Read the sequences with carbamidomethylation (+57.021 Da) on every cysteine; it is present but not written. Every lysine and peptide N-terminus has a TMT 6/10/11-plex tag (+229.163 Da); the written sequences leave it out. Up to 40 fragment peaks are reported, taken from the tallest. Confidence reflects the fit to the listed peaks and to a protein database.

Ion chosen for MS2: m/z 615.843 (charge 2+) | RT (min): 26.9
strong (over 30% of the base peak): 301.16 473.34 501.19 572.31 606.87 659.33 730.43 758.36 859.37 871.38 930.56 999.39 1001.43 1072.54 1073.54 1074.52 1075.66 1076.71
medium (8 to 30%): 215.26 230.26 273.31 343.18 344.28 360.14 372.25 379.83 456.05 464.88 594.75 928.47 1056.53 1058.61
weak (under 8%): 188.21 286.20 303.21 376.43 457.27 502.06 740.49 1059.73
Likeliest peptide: AAEAWLGAGR
Certainty: firm, 99%
Other candidates: none
Modified residues: only the fixed ones
Formula: C52[13C]4H88N15[15N]O15
Matched intensity: 67%
Bond coverage: 9 of 9
Residues the ladder does not order: none
Peaks accounted for: 273.31 a1, 286.20 y3-17, 301.16 b1, 303.21 y3, 343.18 y4-17, 360.14 y4, 372.25 b2, 473.34 y5, 501.19 b3, 502.06 b3 isotope, 572.31 b4, 606.87 p-18(2+), 659.33 y6, 730.43 y7, 740.49 b5-18, 758.36 b5, 859.37 y8, 871.38 b6, 928.47 b7, 930.56 y9, 999.39 b8, 1056.53 b9

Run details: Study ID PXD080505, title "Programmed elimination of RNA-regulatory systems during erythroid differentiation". Organisms in this study: Homo sapiens and Mus musculus. The protease here was trypsin. Acquired with CID fragmentation. Expect fragment mass errors of up to 0.5 m/z.